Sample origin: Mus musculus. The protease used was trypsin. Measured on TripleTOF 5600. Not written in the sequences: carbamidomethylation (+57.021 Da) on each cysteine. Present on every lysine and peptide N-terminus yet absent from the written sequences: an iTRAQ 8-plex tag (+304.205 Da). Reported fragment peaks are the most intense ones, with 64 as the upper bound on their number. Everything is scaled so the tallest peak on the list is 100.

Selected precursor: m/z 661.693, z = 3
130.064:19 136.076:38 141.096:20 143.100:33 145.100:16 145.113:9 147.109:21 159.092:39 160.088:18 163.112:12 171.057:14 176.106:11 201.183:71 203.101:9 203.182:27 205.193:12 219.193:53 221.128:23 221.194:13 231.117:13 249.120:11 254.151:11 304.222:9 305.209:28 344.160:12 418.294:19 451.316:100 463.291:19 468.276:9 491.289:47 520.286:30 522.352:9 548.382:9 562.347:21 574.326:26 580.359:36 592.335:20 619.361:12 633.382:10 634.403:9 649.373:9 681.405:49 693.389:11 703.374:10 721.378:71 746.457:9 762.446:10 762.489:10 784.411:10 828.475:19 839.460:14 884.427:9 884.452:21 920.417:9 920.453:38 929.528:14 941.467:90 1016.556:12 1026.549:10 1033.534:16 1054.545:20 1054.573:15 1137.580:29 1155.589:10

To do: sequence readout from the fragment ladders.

A precursor at m/z 661.693 with charge 3+ means a neutral mass of 1982.057 Da.

y series, read from the C-terminus, beginning at water plus a proton (19.018):
y1 451.316: +432.298 = K(+304.21)
y2 580.359: +129.043 = E
y3 681.405: +101.046 = T
y4 828.475: +147.070 = F
y5 929.528: +101.053 = T
The last y ion falls 1053.54 short of MH+, which corresponds to unidentified residues

Here is the b series, read from the N-terminus and starting from a proton (1.007):
b1 491.289: +490.282 = W with the terminal +304.21
b2 592.335: +101.046 = T
b3 721.378: +129.043 = E
b4 884.452: +163.074 = Y
b5 941.467: +57.015 = G
b6 1054.545: +113.078 = L/I
b7 1155.589: +101.044 = T

The matched sequence, WTEYGLTFTEK, has a theoretical mass of 1982.061 Da. Telling L from I takes more than these masses.

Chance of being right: 99%
Assigned peaks: immonium Y at 136.076 | immonium W at 159.092 | TF-CO internal at 221.128 | TF internal at 249.120 | intact tag at 305.209 | y1 at 451.316 | a1 at 463.291 | b1 at 491.289 | y2-H2O at 562.347 | b2-H2O at 574.326 | y2 at 580.359 | b2 at 592.335 | y3 at 681.405 | a3 at 693.389 | b3-H2O at 703.374 | b3 at 721.378 | y4 at 828.475 | b4 at 884.452 | y5 at 929.528 | b5 at 941.467 | a6 at 1026.549 | b6 at 1054.545 | b7-H2O at 1137.580 | b7 at 1155.589